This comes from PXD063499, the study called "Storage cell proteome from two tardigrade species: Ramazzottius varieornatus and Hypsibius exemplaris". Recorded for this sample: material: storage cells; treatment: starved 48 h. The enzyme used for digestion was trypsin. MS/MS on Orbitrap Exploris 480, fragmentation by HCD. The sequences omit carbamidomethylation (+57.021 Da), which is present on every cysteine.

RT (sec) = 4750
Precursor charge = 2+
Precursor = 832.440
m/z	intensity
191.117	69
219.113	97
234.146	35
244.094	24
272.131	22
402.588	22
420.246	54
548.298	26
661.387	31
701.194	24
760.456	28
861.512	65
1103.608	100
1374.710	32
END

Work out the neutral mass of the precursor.
Using (m/z − 1.00728) × 2, the mass is 1662.865 Da.

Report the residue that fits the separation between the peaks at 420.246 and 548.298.
Difference 128.052, in line with glutamine (Q) (residue mass 128.059).

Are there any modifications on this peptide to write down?
No modification to report.

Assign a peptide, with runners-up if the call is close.
FAAGDVNQTVLQSVSK (prob. 0.99)

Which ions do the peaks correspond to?
1103.608 -> y10, 219.113 -> b2, 191.117 -> a2, 861.512 -> y8, 420.246 -> y4, 234.146 -> y2, 1374.710 -> y13, 661.387 -> y6, 760.456 -> y7, 548.298 -> y5, 244.094 -> internal-AGD

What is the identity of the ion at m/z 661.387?
Identity of m/z 661.387: y6 - the last 6 residues (LQSVSK), charge 1+.

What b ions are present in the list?
b2.

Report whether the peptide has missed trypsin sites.
Missed cleavages: none.

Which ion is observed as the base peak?
The signal at m/z 1103.608 corresponds to y10, namely the last 10 residues (NQTVLQSVSK), charge 1+.